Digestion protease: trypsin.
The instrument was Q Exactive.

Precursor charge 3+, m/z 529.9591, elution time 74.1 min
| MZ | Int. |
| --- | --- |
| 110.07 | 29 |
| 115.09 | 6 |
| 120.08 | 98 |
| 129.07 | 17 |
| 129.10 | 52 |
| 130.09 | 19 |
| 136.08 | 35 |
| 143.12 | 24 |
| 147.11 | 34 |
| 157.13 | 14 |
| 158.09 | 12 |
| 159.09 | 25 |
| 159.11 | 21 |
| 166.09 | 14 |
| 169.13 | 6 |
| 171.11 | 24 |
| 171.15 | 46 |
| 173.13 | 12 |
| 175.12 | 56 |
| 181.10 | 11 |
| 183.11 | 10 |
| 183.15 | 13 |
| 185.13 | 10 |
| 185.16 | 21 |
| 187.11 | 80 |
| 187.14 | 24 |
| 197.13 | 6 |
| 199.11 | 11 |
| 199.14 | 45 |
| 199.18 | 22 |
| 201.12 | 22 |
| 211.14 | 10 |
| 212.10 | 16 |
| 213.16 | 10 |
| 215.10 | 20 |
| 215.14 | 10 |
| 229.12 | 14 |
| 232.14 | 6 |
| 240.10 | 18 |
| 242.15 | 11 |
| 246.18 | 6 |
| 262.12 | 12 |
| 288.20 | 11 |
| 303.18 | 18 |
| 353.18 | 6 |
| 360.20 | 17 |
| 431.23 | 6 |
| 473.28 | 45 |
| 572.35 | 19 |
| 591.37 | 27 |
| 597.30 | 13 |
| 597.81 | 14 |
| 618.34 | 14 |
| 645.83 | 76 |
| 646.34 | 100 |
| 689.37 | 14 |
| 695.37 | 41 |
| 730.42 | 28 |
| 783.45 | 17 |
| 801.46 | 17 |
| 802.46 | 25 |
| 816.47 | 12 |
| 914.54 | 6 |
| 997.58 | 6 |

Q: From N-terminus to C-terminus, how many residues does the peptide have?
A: Residue count: 15.

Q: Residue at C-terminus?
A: R, arginine.

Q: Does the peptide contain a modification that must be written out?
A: None.

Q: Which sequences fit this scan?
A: DVFNPTLAGTVIQGR
Match probability: 0.90

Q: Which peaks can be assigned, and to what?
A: 120.08 imm(F) | 158.09 y1-NH3 | 175.12 y1 | 187.11 a2 | 215.10 b2 | 232.14 y2 | 242.15 LAG internal | 360.20 y3 | 473.28 y4 | 572.35 y5 | 730.42 y7 | 783.45 y8-H2O | 801.46 y8 | 914.54 y9 | 997.58 y10-H2O

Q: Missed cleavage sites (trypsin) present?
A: None were missed.

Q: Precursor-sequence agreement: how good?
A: Calculated m/z: 529.9545; error: +8.7 ppm.

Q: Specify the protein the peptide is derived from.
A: ACT domain-containing protein (PANT1444_LOCUS19853, A0A7S0I2V6), residues 337 to 351; the same sequence is also encoded elsewhere (other genes: 1).

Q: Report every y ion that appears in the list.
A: y1, y2, y3, y4, y5, y7, y8 and y9.